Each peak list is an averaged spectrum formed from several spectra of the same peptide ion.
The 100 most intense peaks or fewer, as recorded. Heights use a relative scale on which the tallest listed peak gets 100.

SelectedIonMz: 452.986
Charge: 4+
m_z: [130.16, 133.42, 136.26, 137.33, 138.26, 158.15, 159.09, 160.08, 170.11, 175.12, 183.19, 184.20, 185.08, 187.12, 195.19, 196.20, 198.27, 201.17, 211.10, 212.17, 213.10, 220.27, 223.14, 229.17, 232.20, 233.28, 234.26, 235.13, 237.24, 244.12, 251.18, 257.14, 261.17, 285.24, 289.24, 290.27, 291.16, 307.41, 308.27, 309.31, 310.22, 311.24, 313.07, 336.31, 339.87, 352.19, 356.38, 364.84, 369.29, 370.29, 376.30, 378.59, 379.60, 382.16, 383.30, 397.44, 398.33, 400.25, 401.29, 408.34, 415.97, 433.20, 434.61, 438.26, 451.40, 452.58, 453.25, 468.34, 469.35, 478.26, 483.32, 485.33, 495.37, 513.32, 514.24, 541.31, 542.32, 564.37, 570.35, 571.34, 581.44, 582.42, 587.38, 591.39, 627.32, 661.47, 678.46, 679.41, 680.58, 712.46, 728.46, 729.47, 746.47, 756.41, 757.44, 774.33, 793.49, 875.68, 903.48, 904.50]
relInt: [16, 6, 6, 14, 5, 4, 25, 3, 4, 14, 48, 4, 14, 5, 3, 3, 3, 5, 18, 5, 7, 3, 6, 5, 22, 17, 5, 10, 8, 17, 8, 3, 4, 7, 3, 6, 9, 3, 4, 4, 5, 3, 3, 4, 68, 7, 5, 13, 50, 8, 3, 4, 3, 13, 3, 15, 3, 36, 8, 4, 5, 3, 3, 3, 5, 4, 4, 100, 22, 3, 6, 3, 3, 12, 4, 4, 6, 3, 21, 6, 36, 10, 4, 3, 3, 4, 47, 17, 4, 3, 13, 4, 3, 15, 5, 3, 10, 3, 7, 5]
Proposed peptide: DFHLGWFLDPIVHGR - 99%
Mods: none; Theoretical neutral mass: 1807.9158 Da; Bonds covered: 12 of 14
Peak annotations: Imm-W (159.09) | y1 (175.12) | y3++ (185.08) | y2 (232.20) | a2 (235.13) | y5++ (291.16) | y6++ (339.87) | y3 (369.29) | y3 isotope (370.29) | b3-H2O (382.16) | b3-H2O isotope (383.30) | y7++ (397.44) | b3 (400.25) | b3 isotope (401.29) | y4 (468.34) | y4 isotope (469.35) | b4 (513.32) | b4 isotope (514.24) | b5 (570.35) | b5 isotope (571.34) | y5 (581.44) | y5 isotope (582.42) | y6 (678.46) | y6 isotope (679.41) | a6 (728.46) | b6 (756.41) | b6 isotope (757.44) | y7 (793.49) | b7 (903.48) | b7 isotope (904.50)

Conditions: Species: Zea mays. The data were collected using HCD fragmentation. Expect fragment mass errors of up to 0.5 m/z.